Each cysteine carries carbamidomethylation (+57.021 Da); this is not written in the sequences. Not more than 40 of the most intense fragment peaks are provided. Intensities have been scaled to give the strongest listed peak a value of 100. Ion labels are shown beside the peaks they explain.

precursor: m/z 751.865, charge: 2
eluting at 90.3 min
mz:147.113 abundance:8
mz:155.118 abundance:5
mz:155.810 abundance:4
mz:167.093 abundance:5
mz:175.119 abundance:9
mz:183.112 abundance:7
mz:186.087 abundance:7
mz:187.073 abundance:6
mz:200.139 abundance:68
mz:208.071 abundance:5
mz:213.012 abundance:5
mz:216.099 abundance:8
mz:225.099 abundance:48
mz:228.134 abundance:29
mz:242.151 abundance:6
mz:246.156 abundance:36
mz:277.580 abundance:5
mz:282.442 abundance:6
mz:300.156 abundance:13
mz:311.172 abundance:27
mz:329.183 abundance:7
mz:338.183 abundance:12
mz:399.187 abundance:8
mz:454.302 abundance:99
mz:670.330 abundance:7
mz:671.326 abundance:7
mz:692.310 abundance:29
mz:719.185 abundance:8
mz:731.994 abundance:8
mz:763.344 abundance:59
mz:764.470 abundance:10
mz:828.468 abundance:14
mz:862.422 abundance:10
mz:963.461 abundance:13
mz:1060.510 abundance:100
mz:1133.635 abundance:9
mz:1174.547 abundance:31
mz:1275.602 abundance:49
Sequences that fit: unknown
Precursor neutral mass: 1501.715 Da

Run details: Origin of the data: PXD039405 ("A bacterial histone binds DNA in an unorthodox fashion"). Proteolysis: trypsin. Acquired with HCD fragmentation.